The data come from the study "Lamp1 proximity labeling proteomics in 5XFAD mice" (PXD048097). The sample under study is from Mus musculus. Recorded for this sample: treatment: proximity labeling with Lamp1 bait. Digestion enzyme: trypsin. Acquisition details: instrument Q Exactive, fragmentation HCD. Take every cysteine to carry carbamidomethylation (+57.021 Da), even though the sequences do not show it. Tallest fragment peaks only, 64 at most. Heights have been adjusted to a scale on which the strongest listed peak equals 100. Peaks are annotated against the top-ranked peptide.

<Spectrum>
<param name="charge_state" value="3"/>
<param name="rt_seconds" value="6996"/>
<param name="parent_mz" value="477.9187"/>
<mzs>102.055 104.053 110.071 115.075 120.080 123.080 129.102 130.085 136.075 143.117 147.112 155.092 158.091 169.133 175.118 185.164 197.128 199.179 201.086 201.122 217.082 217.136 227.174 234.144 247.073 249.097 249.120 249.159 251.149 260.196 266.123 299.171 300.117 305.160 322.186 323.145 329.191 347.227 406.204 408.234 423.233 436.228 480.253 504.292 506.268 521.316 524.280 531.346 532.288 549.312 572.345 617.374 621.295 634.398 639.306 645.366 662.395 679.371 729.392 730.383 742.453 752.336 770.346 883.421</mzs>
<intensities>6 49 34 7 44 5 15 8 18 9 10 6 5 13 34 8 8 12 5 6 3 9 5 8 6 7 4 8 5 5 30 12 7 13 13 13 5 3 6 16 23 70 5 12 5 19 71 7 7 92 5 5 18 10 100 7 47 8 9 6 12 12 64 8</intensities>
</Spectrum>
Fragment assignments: 639.306 = y5; 549.312 = b5; 524.280 = y4; 436.228 = b4; 770.346 = y6; 104.053 = imm. M; 662.395 = b6; 120.080 = imm. F; 110.071 = imm. H; 175.118 = y1; 266.123 = b2; 423.233 = y3; 521.316 = a5; 621.295 = y5-18; 408.234 = a4; 305.160 = y2-17; 322.186 = y2; 323.145 = b3; 752.336 = y6-18; 299.171 = int QGL; 199.179 = int LL-28; 634.398 = a6; 883.421 = y7; 249.097 = b2-17; 645.366 = b6-17; 532.288 = b5-17; 247.073 = int MD; 406.204 = y3-17; 227.174 = int LL; 506.268 = y4-18; 158.091 = y1-17; 249.120 = int TF; 217.082 = int DT
Proposed peptide: HQGLLLMDTTFR
How sure: 0.99
Molecular formula: C63H102N18O18S | Monoisotopic mass: 1430.7340 Da | Precursor error: +0.2 ppm | Bonds covered: 10 of 11 | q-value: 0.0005 | Observed mass: 1430.734 Da | Specificity: one end was not made by the enzyme